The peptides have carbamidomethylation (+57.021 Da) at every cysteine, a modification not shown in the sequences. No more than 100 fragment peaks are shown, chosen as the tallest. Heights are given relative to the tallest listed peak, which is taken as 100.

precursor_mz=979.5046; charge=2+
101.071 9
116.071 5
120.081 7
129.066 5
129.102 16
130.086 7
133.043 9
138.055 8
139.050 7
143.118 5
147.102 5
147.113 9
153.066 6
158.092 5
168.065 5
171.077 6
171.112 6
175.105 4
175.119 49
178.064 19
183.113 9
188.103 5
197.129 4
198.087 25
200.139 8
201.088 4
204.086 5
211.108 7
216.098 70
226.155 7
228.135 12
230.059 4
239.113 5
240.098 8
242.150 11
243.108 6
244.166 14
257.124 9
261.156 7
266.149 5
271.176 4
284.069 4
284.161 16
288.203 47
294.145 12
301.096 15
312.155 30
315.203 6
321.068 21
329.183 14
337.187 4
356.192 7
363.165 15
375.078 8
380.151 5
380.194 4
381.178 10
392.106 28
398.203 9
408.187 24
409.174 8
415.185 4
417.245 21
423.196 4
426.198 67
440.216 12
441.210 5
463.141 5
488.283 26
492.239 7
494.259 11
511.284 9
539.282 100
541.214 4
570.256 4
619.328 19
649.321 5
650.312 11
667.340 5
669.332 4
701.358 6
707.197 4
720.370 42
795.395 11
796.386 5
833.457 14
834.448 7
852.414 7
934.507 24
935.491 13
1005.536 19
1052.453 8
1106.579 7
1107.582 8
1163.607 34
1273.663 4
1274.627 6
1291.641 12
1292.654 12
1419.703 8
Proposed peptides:
1. (pyro)-QVTNLQQGTATLTMAEIR | confident
Modifications: cyclisation to pyroglutamate on the N-terminus
Calculated monoisotopic mass: 1956.9939 Da
Mass error: +0.4 ppm
Intensity explained: 65%
Cleavages seen: 16 of 17
Protein: Venom factor isoform X1 (LOC106592053, A0ABM3DZ83)
Protein's organism: Salmo salar
Precursor neutral mass: 1956.995 Da
Residues the ladder does not order: Q1-V2
Fragment ions: 101.071 immonium Q, 158.092 y1-NH3+, 175.119 y1+, 183.113 a2+, 188.103 internal TN-CO, 198.087 internal TN-H2O, 200.139 internal NL-CO, 201.088 internal AE, 211.108 b2+, 216.098 internal TN, 228.135 internal NL, 242.150 internal LQ, 257.124 internal QQ, 271.176 y2-NH3+, 284.161 a3+, 288.203 y2+, 294.145 b3-H2O+, 312.155 b3+, 329.183 internal TNL, 356.192 internal NLQ, 398.203 a4+, 408.187 b4-H2O+, 409.174 b4-NH3+, 417.245 y3+, 426.198 b4+, 488.283 y4+, 511.284 a5+, 539.282 b5+, 619.328 y5+, 650.312 b6-NH3+, 667.340 b6+, 701.358 y13-H2O++, 720.370 y6+, 795.395 b7+, 833.457 y7+, 852.414 b8+, 934.507 y8+, 1005.536 y9+, 1106.579 y10+, 1107.582 y10+ 13C, 1163.607 y11+, 1273.663 y12-H2O+, 1274.627 y12-NH3+

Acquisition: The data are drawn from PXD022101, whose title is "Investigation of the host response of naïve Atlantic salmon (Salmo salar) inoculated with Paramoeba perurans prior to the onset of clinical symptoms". The biological material was derived from Salmo salar. Recorded for this sample: material: blood serum. The protease used was trypsin. Instrument: Q Exactive; fragmentation: HCD.